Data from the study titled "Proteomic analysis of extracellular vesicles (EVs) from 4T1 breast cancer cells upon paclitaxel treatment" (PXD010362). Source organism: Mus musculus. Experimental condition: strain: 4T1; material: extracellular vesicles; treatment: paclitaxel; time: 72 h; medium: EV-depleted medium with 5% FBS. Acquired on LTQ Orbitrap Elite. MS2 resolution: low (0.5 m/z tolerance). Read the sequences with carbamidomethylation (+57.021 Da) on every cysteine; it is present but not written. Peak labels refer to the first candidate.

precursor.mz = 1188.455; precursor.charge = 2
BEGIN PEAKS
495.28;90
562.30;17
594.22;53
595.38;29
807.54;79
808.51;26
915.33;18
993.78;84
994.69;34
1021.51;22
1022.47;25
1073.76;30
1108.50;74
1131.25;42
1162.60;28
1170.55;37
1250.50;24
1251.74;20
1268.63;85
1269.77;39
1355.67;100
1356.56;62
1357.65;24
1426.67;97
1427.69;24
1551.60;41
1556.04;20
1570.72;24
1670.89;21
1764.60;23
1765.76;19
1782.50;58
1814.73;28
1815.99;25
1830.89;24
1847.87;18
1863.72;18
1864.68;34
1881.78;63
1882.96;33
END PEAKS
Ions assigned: {"y4": 495.28, "y5 +V": 594.22, "y7 +NV": 807.54, "y11": 1268.63, "y12 +S": 1355.67, "y13 +A": 1426.67, "y14 +E": 1556.04, "y15 +D": 1670.89, "y17 +GS": 1814.73, "y21^2": 1131.25, "b5": 562.30, "b10": 1021.51, "b17": 1782.50, "b18 +V": 1881.78, "b12-H2O": 1250.50, "b15-H2O": 1551.60, "b17-H2O": 1764.60, "b18-H2O": 1863.72, "y9 or y19^2": 993.78, "y10 or b11": 1108.50, "y7+i": 808.51, "y11+i": 1269.77, "y12+i": 1356.56, "y13+i": 1427.69, "b18+i": 1882.96}
Best match: DNCGDGSDEASCDSVNVVSCTK, firm
Modified residues: only the fixed ones
Intensity explained: 76%
Protein: Suppressor of tumorigenicity 14 protein homolog (St14, P56677)
Location: 548-569
Order not shown by the fragments: N2-D5, G6-S7, C12-V15, N16-V17, S19-K22